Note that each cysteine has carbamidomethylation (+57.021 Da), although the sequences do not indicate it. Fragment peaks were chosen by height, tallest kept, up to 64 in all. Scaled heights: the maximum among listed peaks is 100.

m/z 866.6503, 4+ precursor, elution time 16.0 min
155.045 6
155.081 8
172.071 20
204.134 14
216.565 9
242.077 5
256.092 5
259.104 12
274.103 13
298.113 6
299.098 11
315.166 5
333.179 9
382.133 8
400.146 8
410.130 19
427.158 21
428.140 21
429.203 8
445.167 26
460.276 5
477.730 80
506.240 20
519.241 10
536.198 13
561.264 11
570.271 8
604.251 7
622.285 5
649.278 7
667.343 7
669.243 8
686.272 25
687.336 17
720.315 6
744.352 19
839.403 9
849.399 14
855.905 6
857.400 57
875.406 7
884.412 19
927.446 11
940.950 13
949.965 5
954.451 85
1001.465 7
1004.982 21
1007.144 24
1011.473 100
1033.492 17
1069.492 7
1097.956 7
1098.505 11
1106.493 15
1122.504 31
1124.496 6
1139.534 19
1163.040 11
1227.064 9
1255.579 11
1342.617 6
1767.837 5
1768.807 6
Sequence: GNSGEP[Oxidation]GAP[Oxidation]GSKGDTGAKGEP[Oxidation]GPTGIQGPP[Oxidation]GPAGEEGK, speculative, 35%
Ions assigned: 155.05 [b2-NH3], 155.08 [internal GP], 172.07 [b2], 204.13 [y2], 242.08 [b3-NH3], 256.09 [internal SGE-H2O], 259.10 [b3], 274.10 [internal SGE], 298.11 [b4-H2O], 299.10 [b4-NH3], 315.17 [y3-H2O], 333.18 [y3], 427.16 [b5-H2O], 428.14 [b5-NH3], 429.20 [y9^2], 445.17 [b5], 477.73 [y10^2], 506.24 [y11^2], 519.24 [y5], 561.26 [y12-H2O^2], 570.27 [y12^2], 669.24 [b8-NH3], 686.27 [b8], 687.34 [y7], 744.35 [y8], 839.40 [y18^2], 857.40 [y9], 954.45 [y10], 1001.47 [b34^3], 1007.14 [y33^3], 1011.47 [y11], 1106.49 [b25^2], 1122.50 [y12-NH3], 1139.53 [y12], 1163.04 [b26^2], 1227.06 [b27^2], 1255.58 [b28^2]

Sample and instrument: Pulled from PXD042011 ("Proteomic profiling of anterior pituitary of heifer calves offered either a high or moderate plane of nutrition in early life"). Biological source: Bos taurus. Conditions of this sample: material: anterior pituitary; time: 21 weeks of age. For digestion, trypsin was used. The fragmentation method was HCD, and the measurements were made on Q Exactive HF.